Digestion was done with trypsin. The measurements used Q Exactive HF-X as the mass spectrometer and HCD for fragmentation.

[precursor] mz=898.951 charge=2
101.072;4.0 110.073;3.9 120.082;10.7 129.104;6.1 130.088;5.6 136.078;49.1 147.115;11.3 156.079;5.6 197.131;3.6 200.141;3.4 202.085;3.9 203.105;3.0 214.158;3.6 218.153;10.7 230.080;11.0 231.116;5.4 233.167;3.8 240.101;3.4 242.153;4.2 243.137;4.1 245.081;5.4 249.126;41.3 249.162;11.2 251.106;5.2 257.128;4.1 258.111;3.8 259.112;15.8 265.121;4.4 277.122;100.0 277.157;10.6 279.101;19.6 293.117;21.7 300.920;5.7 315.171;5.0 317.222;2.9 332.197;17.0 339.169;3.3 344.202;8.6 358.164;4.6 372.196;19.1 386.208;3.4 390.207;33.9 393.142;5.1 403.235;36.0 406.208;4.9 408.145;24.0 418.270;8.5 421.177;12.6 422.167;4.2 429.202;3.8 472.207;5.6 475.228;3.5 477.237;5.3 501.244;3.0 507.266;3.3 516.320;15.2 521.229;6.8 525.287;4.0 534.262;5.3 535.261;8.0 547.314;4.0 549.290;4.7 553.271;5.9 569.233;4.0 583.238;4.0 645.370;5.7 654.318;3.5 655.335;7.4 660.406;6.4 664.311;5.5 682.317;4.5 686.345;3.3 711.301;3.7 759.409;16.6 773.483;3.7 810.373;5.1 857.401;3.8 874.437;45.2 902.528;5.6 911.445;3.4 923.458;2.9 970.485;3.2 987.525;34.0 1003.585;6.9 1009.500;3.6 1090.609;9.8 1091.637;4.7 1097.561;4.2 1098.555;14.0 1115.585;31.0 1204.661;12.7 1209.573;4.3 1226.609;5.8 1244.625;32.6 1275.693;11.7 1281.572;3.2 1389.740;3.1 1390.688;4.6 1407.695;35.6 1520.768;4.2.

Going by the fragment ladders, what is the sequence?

Converting the precursor at m/z 898.951 (2+) to neutral mass gives 1795.887 Da.

In the y series, reading runs from the C-terminus and begins at water plus a proton (19.018):
y1 147.115: +128.097 = K
y2 218.153: +71.038 = A
y3 332.197: +114.044 = N
y4 403.235: +71.038 = A
y5 516.320: +113.085 = L/I
y6 645.370: +129.050 = E
y7 759.409: +114.039 = N
y8 874.437: +115.028 = D
y9 987.525: +113.088 = L/I
y10 1115.585: +128.060 = Q
y11 1244.625: +129.040 = E
y12 1407.695: +163.070 = Y
y13 1520.768: +113.073 = L/I
Between the last y ion and the whole peptide (MH+): 276.13 = tentatively E + F, order unknown

b series, read from the N-terminus, beginning at a proton (1.007):
b2 277.122: +276.115 = tentatively E + F, order unknown
b3 390.207: +113.085 = L/I
b4 553.271: +163.064 = Y
b5 682.317: +129.046 = E
b6 810.373: +128.056 = Q
b7 923.458: +113.085 = L/I
b? 1281.572: +358.114 = an open gap

These steps get as far as [gap 276.115]LYEQLDNELANAK, leaving the gaps open. I and L are not distinguished.

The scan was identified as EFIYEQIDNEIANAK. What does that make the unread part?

EF accounts for the 276.115 gap (calc. 276.111).
The peptide's calculated mass is 1795.863 Da.

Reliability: 99%
What each peak is:
* 147.12 = y1
* 218.15 = y2
* 332.20 = y3
* 403.24 = y4
* 516.32 = y5
* 645.37 = y6
* 759.41 = y7
* 874.44 = y8
* 987.53 = y9
* 1115.59 = y10
* 1244.63 = y11
* 1407.70 = y12
* 1520.77 = y13
* 277.12 = b2
* 390.21 = b3
* 553.27 = b4
* 682.32 = b5
* 810.37 = b6
* 923.46 = b7
* 1281.57 = b10
* 129.10 = y1-H2O
* 130.09 = y1-NH3
* 200.14 = y2-H2O
* 315.17 = y3-NH3
* 386.21 = y4-NH3
* 857.40 = y8-NH3
* 970.49 = y9-NH3
* 1097.56 = y10-H2O
* 1098.56 = y10-NH3
* 549.29 = y10-H2O 2+
* 1226.61 = y11-H2O
* 259.11 = b2-H2O
* 372.20 = b3-H2O
* 535.26 = b4-H2O
* 664.31 = b5-H2O
* 249.13 = a2
* 654.32 = a5
* 202.09 = int DN-CO
* 214.16 = int QI-CO
* 230.08 = int DN
* 240.10 = int EQ-H2O
* 242.15 = int QI
* 243.14 = int EI
* 249.16 = int IY-CO
* 257.13 = int ANA
* 258.11 = int EQ
* 265.12 = int YE-CO
* 277.16 = int IY
* 293.12 = int YE
* 421.18 = int YEQ
* 472.21 = int IDNE
* 534.26 = int IYEQ
* 101.07 = imm Q
* 120.08 = imm F
* 136.08 = imm Y